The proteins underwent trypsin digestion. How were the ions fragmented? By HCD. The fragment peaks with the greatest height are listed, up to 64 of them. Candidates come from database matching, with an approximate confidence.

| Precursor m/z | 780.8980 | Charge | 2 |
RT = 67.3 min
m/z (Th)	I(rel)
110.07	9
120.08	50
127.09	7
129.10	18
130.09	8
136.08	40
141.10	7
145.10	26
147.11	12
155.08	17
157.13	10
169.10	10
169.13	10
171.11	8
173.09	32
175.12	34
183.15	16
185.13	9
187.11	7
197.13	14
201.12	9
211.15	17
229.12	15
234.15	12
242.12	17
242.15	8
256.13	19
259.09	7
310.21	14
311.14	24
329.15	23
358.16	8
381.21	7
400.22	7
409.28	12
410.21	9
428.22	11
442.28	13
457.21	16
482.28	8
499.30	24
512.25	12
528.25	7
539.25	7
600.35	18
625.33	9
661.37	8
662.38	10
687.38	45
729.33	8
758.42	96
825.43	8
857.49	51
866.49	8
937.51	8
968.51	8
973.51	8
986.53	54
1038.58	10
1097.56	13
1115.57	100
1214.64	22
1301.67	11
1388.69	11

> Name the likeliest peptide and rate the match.
ATSSVEEVASTGPGIR
Match probability: 99%

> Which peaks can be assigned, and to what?
145.10 a2, 155.08 b2-H2O, 169.10 SV-H2O internal, 171.11 VA internal, 173.09 b2, 175.12 y1, 187.11 SV internal, 201.12 VE-CO internal, 229.12 VE internal, 242.12 b3-H2O, 256.13 TGP internal, 259.09 EE internal, 329.15 b4-H2O, 358.16 VEE internal, 428.22 b5-H2O, 442.28 y4, 482.28 y5-NH3, 499.30 y5, 600.35 y6, 687.38 y7, 758.42 y8, 857.49 y9, 968.51 y10-H2O, 986.53 y10, 1097.56 y11-H2O, 1115.57 y11, 1214.64 y12, 1301.67 y13

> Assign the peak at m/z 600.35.
What appears at m/z 600.35 is y6, namely the last 6 residues (TGPGIR), charge 1+.

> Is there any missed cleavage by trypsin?
The peptide contains none.

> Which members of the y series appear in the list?
y1, y4, y5, y6, y7, y8, y9, y10, y11, y12 and y13.